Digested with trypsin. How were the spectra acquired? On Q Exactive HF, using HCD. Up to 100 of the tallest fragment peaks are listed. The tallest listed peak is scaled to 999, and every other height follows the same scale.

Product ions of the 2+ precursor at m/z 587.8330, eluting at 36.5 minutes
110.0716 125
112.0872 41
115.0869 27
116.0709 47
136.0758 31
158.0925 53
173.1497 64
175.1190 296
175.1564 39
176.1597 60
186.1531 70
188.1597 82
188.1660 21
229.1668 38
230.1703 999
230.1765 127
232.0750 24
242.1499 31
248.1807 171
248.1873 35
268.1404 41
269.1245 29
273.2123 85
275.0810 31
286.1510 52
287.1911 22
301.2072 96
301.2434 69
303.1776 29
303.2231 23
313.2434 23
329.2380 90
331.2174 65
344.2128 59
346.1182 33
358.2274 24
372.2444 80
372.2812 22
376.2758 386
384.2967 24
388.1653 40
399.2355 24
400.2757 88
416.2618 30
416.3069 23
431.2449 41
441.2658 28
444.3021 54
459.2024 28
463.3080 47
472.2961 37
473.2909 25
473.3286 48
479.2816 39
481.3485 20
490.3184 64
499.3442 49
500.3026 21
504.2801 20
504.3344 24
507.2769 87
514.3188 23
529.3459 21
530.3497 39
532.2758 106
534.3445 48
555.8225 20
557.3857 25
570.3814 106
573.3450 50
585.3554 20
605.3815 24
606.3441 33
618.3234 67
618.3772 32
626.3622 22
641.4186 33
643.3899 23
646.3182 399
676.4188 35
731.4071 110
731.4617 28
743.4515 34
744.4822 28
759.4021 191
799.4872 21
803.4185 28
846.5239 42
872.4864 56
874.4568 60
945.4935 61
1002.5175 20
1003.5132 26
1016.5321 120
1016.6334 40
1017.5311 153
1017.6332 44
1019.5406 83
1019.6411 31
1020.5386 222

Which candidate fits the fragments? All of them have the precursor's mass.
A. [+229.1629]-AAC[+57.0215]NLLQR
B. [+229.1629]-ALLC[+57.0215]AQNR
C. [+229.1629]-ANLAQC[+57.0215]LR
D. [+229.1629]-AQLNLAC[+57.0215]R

The answer is A. Looking at matched b and y ions, we get 13 for A, 3 for B, 3 for C and 3 for D.

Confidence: firm
Ion assignments:
mz,ion
175.1190,y1
303.1776,y2
416.2618,y3
529.3459,y4
643.3899,y5
803.4185,y6
874.4568,y7
301.2072,b1
372.2444,b2
532.2758,b3
646.3182,b4
759.4021,b5
872.4864,b6
158.0925,y1-NH3
286.1510,y2-NH3
399.2355,y3-NH3
626.3622,y5-NH3
273.2123,a1
504.2801,a3
618.3234,a4
731.4071,a5
346.1182,internal-AC[+57.0215]N
388.1653,internal-C[+57.0215]NL
459.2024,internal-AC[+57.0215]NL
112.0872,immonium R-NH3
230.1703,intact tag